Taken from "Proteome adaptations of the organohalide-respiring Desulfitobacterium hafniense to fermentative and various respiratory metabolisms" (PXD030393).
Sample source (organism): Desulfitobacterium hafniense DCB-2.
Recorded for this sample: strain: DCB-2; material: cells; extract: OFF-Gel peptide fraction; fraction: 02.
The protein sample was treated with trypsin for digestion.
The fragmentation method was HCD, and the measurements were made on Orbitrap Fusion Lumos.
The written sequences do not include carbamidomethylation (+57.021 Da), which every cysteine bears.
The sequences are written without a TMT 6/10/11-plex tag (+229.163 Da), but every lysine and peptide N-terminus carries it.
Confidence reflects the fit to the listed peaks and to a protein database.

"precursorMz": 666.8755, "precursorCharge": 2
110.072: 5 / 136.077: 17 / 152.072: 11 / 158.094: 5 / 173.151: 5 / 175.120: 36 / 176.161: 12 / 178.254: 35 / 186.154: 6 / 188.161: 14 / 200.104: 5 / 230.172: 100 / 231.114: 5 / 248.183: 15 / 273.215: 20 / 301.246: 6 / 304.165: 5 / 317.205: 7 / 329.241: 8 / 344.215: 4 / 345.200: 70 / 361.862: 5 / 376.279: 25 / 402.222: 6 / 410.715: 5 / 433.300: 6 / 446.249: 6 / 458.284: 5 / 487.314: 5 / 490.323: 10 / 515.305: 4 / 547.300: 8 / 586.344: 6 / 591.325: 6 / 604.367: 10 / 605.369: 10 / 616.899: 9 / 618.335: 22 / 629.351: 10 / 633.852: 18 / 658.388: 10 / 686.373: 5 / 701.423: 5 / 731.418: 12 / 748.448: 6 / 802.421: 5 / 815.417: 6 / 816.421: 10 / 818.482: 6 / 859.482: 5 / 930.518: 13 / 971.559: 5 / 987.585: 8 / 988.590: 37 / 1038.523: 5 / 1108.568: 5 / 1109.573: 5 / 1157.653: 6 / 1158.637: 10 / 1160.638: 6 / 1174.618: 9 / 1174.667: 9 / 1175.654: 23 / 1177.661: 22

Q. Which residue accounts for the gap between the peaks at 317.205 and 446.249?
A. The spacing of 129.044 matches glutamate (E), whose residue mass is 129.043.

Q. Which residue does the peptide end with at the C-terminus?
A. It is arginine (R).

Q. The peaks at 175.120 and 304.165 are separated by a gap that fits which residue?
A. The separation is 129.045, consistent with glutamate (E) at residue mass 129.043.

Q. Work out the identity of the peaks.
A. 175.120 (y1), 304.165 (y2), 317.205 (b1), 446.249 (b2), 547.300 (b3), 618.335 (b4), 731.418 (b5), 859.482 (b6), 930.518 (b7), 1158.637 (b9), 158.094 (y1-NH3), 230.172 (cleaved tag)

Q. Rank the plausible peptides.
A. SETAIQAVER
Chance of being right: 99%

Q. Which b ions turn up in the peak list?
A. b1, b2, b3, b4, b5, b6, b7 and b9.

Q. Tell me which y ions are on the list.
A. y1 and y2.

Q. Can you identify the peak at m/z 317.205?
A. The signal at m/z 317.205 is annotated b1: the first residue (S), charge 1+.